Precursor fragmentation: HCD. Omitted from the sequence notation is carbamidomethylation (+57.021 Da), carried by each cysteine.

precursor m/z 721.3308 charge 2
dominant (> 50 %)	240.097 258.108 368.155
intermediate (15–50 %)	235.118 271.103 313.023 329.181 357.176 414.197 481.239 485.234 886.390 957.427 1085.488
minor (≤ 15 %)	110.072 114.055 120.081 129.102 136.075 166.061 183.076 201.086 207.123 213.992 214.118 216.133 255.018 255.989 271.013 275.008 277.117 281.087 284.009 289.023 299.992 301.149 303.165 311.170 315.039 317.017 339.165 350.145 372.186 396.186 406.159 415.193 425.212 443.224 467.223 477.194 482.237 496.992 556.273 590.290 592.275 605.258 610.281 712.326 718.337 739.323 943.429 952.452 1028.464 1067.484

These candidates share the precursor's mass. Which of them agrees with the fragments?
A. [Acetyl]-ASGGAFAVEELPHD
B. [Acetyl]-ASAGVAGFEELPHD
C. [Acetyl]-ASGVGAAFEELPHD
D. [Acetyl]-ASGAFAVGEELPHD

[Acetyl]-ASGVGAAFEELPHD, candidate C. Matches (b and y ions) = 8 for A, 10 for B, 16 for C and 8 for D.

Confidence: almost certain, 99%
Peak annotations: 110.072 [imm H], 114.055 [b(1)+], 120.081 [imm F], 183.076 [b(2)-H2O+], 201.086 [b(2)+], 207.123 [internal-PH-CO], 214.118 [internal-GVG], 235.118 [internal-PH], 240.097 [b(3)-H2O+], 258.108 [b(3)+], 271.103 [y(2)+], 277.117 [internal-FE], 301.149 [internal-SGVG], 329.181 [a(4)+], 339.165 [b(4)-H2O+], 350.145 [y(3)-H2O+], 357.176 [b(4)+], 368.155 [y(3)+], 396.186 [b(5)-H2O+], 406.159 [internal-FEE], 414.197 [b(5)+], 467.223 [b(6)-H2O+], 477.194 [internal-AFEE], 481.239 [y(4)+], 485.234 [b(6)+], 556.273 [b(7)+], 592.275 [y(5)-H2O+], 610.281 [y(5)+], 712.326 [precursor-H2O++], 739.323 [y(6)+], 886.390 [y(7)+], 957.427 [y(8)+], 1028.464 [y(9)+], 1067.484 [y(10)-H2O+], 1085.488 [y(10)+]